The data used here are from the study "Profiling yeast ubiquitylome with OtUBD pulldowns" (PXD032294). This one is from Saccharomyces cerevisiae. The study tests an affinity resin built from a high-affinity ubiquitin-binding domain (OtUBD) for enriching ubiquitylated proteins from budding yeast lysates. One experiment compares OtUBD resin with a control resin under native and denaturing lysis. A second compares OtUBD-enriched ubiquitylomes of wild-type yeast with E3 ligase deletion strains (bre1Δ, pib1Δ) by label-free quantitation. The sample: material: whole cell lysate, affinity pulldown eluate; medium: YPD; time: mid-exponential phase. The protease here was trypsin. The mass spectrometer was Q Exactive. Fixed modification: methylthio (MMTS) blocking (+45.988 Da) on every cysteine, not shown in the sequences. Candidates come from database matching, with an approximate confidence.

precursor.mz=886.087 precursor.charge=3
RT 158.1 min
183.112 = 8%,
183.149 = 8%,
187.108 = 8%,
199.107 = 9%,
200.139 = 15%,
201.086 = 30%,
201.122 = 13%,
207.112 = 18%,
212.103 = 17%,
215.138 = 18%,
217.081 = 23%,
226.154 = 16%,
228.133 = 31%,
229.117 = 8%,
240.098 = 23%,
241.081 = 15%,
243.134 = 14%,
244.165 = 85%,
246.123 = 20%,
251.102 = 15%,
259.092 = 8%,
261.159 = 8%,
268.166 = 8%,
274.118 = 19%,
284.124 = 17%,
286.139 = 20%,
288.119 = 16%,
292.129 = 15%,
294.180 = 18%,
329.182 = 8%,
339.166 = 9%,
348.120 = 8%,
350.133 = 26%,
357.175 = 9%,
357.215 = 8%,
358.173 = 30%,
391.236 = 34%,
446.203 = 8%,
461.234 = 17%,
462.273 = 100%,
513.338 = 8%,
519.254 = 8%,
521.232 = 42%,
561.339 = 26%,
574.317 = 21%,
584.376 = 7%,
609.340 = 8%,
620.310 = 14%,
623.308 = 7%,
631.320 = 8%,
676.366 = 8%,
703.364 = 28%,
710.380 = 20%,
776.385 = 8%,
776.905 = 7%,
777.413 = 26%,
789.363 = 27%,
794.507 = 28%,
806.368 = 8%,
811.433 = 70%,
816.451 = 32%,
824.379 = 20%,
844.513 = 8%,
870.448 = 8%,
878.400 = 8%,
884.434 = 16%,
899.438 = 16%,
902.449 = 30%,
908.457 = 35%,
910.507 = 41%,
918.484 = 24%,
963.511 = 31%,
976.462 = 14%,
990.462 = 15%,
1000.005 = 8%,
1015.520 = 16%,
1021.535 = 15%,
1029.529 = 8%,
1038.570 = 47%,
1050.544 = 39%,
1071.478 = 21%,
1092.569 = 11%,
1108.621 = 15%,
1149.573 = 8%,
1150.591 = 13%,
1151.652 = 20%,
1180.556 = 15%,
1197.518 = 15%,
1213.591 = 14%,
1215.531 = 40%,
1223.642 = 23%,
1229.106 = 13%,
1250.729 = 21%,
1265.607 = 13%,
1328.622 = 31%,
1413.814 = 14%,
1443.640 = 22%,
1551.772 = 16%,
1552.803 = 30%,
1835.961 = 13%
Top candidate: DSLLGHFEGDSGIDYSFLELNEAK
Assignment confidence: very high, 98%
Formula: C118H174N28O42 | Monoisotopic mass: 2655.2340 Da | Share of listed intensity explained: 19% | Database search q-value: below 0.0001 | Species: Saccharomyces cerevisiae | Observed mass: 2655.239 Da
Fragment assignments:
mz,ion
1215.531,b12
1050.544,y9
816.451,y7
963.511,y8
1328.622,b13
703.364,y6
1443.640,b14
574.317,y5
1071.478,b10
461.234,y4
899.438,b8
1197.518,b12-H2O
200.139,y2-H2O
1213.591,y10
201.122,y2-NH3
329.182,y3-H2O
623.308,b6
Further peaks fit a co-eluting peptide: AESWYQQVIASKDEIMTDVPAFK [z=3] - b2 201.086, b3 288.119, y2 294.180, y4 462.273, y5 561.339, y6 676.366, y7 777.413, y8 908.457, y9 1021.535, y11 1265.607, y14 1551.772